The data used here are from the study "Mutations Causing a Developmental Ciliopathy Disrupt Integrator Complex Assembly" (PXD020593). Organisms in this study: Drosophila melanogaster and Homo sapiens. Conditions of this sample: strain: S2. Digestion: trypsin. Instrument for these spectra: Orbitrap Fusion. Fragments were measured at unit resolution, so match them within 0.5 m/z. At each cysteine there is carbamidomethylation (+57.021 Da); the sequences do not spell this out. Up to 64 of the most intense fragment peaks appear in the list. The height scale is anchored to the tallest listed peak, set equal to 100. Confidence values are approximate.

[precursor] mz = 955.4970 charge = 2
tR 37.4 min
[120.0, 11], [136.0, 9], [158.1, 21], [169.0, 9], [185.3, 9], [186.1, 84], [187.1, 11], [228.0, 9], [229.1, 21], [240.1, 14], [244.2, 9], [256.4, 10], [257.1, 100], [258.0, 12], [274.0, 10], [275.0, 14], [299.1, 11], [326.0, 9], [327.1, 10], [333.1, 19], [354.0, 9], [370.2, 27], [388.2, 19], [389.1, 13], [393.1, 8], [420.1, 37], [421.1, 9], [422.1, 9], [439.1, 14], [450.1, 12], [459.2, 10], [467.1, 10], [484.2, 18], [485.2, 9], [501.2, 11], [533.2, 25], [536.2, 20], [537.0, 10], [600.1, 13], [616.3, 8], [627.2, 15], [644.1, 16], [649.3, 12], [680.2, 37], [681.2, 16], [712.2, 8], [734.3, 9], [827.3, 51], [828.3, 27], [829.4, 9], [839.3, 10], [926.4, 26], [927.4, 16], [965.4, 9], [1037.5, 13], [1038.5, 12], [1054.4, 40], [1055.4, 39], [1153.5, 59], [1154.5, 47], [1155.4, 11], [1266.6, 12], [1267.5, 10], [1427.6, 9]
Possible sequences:
  NAALNCIVQVFFLSGEK (confident)
Theoretical neutral mass: 1908.9768 Da
Matched intensity: 67%
Residues the ladder does not order: N1-A2, G15-K17
Annotated peaks: [(257.1, "b3+"), (186.1, "b2+"), (1153.5, "y10+"), (827.3, "y7+"), (1154.5, "y10+ 13C"), (1054.4, "y9+"), (420.1, "y4+"), (680.2, "y6+"), (370.2, "b4+"), (828.3, "y7+ 13C"), (926.4, "y8+"), (533.2, "y5+"), (158.1, "a2+"), (229.1, "a3+"), (333.1, "y3+"), (484.2, "b5+"), (681.2, "y6+ 13C"), (644.1, "b6+"), (927.4, "y8+ 13C"), (627.2, "b6-NH3+"), (240.1, "b3-NH3+"), (1037.5, "y9-NH3+"), (1266.6, "y11+"), (120.0, "imm. F"), (839.3, "b8-NH3+"), (1267.5, "y11+ 13C"), (467.1, "b5-NH3+"), (169.0, "b2-NH3+"), (421.1, "y4+ 13C"), (616.3, "a6+")]